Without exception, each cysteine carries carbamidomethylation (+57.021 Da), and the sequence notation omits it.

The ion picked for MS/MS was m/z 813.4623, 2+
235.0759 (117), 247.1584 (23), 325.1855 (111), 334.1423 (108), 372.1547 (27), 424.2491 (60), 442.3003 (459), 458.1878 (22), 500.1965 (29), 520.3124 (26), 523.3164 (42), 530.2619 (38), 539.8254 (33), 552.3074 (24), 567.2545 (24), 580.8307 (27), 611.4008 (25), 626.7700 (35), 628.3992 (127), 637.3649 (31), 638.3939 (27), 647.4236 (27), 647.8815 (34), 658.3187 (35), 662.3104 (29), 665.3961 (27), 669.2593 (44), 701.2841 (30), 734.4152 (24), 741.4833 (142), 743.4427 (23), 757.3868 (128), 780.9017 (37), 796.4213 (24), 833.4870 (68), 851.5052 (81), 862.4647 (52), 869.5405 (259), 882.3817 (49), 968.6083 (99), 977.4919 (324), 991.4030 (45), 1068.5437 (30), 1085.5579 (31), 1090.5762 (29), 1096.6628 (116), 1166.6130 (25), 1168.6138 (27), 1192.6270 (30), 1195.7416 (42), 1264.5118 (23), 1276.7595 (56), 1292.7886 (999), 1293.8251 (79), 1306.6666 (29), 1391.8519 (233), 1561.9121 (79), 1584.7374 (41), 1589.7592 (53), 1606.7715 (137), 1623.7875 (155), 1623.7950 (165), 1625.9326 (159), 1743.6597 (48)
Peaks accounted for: y12 = 1292.7886 | y4 = 442.3003 | y8 = 869.5405 | y13 = 1391.8519 | y7 = 741.4833 | b7 = 757.3868 | y6 = 628.3992 | b2 = 235.0759 | y10 = 1096.6628 | int PVQ = 325.1855 | b3 = 334.1423 | y9 = 968.6083 | y11 = 1195.7416 | b5 = 530.2619 | b6 = 658.3187 | b10 = 1085.5579 | int PVQVQL = 665.3961 | b11-H2O = 1166.6130 | int PVQVQ = 552.3074
Candidate: SM(+15.99)VPVQVQLSVPVVK (99%)
Monoisotopic mass: 1624.9222 Da; Error: -7.5 ppm; Intensity explained: 56%; Bond coverage: 10 of 14; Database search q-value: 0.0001

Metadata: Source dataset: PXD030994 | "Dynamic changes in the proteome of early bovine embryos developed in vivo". The analysed material came from Bos taurus. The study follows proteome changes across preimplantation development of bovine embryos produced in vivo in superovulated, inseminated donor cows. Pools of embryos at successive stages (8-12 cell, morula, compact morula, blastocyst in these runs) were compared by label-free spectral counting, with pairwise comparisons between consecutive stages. Conditions of this sample: strain: Holstein (donor dams); material: pooled embryos; setting: developed in vivo; time: blastocyst. For digestion, trypsin was used. Note that the instrument was timsTOF Pro.